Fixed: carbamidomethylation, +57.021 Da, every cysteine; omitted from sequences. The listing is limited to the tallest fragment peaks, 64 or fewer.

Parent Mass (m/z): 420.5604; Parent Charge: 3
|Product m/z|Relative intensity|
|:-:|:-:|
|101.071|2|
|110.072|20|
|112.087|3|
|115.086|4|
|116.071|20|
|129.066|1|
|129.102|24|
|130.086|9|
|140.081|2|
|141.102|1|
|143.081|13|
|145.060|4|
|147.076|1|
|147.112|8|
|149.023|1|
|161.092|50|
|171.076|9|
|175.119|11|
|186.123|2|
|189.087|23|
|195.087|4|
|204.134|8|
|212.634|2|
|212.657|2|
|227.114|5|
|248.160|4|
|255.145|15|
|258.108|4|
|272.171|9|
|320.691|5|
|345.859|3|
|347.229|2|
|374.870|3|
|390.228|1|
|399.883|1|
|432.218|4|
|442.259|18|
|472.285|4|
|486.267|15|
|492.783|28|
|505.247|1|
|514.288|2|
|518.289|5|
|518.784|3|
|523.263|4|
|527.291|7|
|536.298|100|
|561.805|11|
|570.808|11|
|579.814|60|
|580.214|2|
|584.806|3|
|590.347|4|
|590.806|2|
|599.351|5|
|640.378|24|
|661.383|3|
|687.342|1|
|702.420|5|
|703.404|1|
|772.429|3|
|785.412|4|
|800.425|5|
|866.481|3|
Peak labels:
175.119,y1 +R
272.171,y2 +P
472.285,y4 +SL
640.378,y6 +PA
320.691,y6++
442.259,y8++ +SR
492.783,y9++ +T
536.298,y10++ +S
579.814,y11++ +S
189.087,b2 +TS
255.145,y2-NH3
390.228,y7-NH3++
866.481,y8-NH3
527.291,y10-H2O++
570.808,y11-H2O++
171.076,b2-H2O
258.108,b3-H2O
161.092,a2
432.218,int. STSR
112.087,imm(R-NH3)
Candidate sequences: {"TSSTSRPASLPR": "almost certain"}
Elemental formula: C51H90N18O19; Monoisotopic mass: 1258.6630 Da; Intensity explained: 63%; Protein: Cytospin-A (Specc1l, Q2KN98); Organism: Mus musculus; Residues the ladder does not order: S5-R6, P7-A8, S9-L10

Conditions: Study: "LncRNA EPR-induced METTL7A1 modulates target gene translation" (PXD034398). Sample source (organism): Mus musculus. The peptides come from proteins digested with trypsin. The instrument used was Q Exactive.